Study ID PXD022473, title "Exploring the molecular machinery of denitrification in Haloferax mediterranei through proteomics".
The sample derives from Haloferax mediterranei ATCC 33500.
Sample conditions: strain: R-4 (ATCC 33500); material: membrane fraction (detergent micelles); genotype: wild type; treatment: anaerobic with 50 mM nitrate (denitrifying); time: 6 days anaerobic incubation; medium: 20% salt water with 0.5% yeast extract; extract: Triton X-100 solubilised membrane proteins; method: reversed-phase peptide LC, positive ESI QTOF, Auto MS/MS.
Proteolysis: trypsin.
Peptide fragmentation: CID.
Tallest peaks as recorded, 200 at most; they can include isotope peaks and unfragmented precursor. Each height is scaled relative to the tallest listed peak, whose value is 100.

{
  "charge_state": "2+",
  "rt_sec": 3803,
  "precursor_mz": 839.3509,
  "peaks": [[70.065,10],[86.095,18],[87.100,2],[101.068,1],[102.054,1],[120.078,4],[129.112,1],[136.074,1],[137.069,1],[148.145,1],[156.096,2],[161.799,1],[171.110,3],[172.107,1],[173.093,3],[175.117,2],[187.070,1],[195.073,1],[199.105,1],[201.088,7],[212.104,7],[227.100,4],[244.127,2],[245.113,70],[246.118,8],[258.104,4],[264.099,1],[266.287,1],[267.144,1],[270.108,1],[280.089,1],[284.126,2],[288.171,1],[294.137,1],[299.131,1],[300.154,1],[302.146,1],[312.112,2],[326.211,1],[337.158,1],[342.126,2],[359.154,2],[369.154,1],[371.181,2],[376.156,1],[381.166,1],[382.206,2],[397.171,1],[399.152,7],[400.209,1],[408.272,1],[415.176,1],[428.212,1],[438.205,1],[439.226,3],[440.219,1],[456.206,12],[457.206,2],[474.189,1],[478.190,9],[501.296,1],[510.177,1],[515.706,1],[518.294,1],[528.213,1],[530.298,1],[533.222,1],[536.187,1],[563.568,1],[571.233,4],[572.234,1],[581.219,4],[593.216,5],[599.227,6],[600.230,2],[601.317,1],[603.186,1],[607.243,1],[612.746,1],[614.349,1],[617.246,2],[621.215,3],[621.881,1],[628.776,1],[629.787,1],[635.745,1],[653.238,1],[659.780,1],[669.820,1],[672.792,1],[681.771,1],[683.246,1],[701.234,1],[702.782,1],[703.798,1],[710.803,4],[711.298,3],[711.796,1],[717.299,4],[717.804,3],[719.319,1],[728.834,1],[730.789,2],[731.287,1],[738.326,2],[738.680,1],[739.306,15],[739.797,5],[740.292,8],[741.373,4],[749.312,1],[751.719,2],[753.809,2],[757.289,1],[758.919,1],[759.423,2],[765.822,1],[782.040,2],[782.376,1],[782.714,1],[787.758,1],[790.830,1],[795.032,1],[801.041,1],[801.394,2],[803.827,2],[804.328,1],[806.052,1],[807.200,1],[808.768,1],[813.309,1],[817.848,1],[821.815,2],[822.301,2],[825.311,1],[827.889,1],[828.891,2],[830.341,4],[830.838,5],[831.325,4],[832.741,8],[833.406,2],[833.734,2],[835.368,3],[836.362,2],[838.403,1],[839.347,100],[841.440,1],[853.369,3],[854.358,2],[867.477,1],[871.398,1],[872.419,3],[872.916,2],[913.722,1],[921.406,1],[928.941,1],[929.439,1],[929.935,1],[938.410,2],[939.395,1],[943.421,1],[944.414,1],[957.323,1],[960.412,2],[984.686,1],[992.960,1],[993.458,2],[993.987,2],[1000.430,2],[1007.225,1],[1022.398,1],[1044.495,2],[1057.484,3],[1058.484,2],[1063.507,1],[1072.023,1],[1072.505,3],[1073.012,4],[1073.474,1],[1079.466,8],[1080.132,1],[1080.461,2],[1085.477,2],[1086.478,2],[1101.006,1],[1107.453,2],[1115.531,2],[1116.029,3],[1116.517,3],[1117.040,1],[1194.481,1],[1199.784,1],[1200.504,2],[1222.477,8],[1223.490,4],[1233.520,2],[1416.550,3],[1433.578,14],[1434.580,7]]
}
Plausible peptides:
- AEGPEDPEIFDPNPE + a sodium ion in place of a proton (+21.982 Da) (site open), 90%
Protein match: Copper-containing nitrite reductase (aniA, I3R6L2)
Location: 345-359
Taxon: Haloferax mediterranei
Labelled peaks: 245.113 [y2]; 359.154 [y3]; 456.206 [y4]; 593.216 [y5]; 740.292 [y6]; 853.369 [y7]; 1079.466 [y9]; 1194.481 [y10]; 201.088 [b2]; 258.104 [b3]; 599.227 [b6]; 825.311 [b8]; 938.410 [b9]; 1085.477 [b10]; 1222.477 [b11]; 1433.578 [b13]; 227.100 [y2-18]; 342.126 [y3-17]; 438.205 [y4-18]; 835.368 [y7-18]; 581.219 [b6-18]; 1416.550 [b13-17]; 173.093 [a2]; 571.233 [a6]; 1057.484 [a10]; 830.341 [precursor-18^2+]; 830.838 [precursor-17^2+]; 839.347 [precursor^2+]; 187.070 [EG internal]; 212.104 [PN internal]; 284.126 [EGP internal]; 399.152 [GPED internal]; 70.065 [P immonium]; 86.095 [L/I immonium]; 102.054 [E immonium]; 120.078 [F immonium]; 87.100 [L/I immonium iso1]; 246.118 [y2 iso1]; 457.206 [y4 iso1]; 572.234 [a6 iso1]; 600.230 [b6 iso1]; 1058.484 [a10 iso1]; 1080.461 [y9 iso1]; 1086.478 [b10 iso1]; 1223.490 [b11 iso1]; 1434.580 [b13 iso1]